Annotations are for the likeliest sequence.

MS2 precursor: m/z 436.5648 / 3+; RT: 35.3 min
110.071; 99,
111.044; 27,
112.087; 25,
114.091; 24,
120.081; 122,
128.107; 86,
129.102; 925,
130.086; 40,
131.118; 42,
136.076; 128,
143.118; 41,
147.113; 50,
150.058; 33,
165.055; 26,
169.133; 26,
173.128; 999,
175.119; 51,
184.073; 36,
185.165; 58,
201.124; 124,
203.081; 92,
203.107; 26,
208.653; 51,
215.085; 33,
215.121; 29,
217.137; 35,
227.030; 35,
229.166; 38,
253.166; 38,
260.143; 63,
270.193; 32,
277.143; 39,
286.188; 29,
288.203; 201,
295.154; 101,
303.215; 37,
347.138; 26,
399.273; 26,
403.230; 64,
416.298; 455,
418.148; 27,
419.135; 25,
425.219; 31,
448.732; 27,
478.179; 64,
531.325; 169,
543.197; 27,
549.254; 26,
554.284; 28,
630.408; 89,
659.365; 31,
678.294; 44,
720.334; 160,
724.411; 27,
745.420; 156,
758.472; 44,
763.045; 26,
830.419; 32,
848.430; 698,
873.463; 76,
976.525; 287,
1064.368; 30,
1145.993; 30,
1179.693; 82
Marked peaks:
y1 +K 147.113
y2 +R 303.215
y3 +I 416.298
y3++ 208.653
y4 +D 531.325
y6 +DV 745.420
y7 +C 848.430
y8 +K 976.525
y9++ +M 554.284
b2 +SI 201.124
b6 678.294
y1-H2O 129.102
y1-NH3 130.086
y2-NH3 286.188
y3-NH3 399.273
y7-H2O 830.419
a2 173.128
int MK 260.143
int IR 270.193
int KCD 347.138
int MKCD 478.179
immonium R-NH3 112.087
Best hit: SIMKCDVDIRK 0.99
Intensity explained: 66% | Bond coverage: 9 of 10 | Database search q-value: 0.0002 | Order taken from the database: S1-I2

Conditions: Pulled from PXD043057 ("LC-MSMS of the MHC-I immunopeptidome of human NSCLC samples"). The biological material was derived from Homo sapiens. The spectra come from peptides that were not subjected to protease digestion. The peptides were measured on orbitrap.